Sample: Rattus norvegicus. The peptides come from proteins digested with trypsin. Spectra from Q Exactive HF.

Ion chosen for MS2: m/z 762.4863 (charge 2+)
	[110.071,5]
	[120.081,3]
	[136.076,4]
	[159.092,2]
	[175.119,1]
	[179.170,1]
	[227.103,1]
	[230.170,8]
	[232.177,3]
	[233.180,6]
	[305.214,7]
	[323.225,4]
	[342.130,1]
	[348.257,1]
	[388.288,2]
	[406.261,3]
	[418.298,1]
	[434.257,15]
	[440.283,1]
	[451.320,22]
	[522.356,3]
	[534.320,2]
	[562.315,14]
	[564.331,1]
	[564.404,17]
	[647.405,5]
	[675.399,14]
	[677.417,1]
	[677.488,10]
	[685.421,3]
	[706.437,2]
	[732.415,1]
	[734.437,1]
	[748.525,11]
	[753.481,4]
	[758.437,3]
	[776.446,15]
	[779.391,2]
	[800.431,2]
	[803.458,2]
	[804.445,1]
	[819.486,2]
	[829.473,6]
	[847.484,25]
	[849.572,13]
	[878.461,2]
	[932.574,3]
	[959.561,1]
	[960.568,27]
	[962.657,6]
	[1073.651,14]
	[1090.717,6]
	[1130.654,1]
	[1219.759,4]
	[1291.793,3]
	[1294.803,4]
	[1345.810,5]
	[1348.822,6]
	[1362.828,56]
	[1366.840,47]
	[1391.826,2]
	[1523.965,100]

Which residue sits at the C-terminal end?
That is lysine (K).

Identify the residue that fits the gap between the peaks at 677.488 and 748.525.
The gap is 71.037, which matches alanine (A), residue mass 71.037.

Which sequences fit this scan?
  [+304.2071]-EQLTAILK[+304.2071]	0.99

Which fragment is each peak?
305.214 whole tag, 406.261 a1, 434.257 b1, 451.320 y1, 534.320 a2, 562.315 b2, 564.404 y2, 647.405 a3, 675.399 b3, 677.488 y3, 748.525 y4, 753.481 prec-H2O^2, 758.437 b4-H2O, 776.446 b4, 819.486 a5, 829.473 b5-H2O, 847.484 b5, 849.572 y5, 932.574 a6, 960.568 b6, 962.657 y6, 1073.651 b7, 1090.717 y7, 1523.965 prec

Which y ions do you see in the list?
y1, y2, y3, y4, y5, y6 and y7.

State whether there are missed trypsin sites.
No missed cleavages.